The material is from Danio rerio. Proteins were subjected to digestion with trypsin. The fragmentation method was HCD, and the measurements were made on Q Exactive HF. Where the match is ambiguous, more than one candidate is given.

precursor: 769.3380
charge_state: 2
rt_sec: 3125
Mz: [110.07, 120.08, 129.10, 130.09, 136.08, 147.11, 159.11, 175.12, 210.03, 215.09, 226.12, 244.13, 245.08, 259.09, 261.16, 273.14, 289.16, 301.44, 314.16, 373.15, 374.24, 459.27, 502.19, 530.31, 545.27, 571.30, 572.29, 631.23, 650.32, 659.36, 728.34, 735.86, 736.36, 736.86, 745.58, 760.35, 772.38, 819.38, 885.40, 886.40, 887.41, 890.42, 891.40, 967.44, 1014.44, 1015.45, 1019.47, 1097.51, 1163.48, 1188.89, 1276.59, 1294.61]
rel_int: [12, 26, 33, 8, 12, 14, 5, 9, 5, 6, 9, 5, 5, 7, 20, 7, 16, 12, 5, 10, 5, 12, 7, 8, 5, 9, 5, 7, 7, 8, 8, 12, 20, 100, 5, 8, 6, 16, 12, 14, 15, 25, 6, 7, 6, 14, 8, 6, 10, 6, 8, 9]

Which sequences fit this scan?
QNFEEAC(+57.02)EAAVNR, confident, 99%

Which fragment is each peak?
120.08 is imm(F); 890.42 is y8+; 819.38 is y7+; 289.16 is y2+; 459.27 is y4+; 373.15 is b3-NH3+; 175.12 is y1+; 659.36 is y6+; 530.31 is y5+; 760.35 is prec-H2O++; 1019.47 is y9+; 502.19 is b4-NH3+; 631.23 is b5-NH3+

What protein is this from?
Ferritin (fth1a, Q9DDT0), residues 7 to 19.

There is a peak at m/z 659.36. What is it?
m/z 659.36, ion y6+, the last 6 residues (EAAVNR), charge 1+.

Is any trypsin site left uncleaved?
None.

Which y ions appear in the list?
y1, y2, y4, y5, y6, y7, y8 and y9.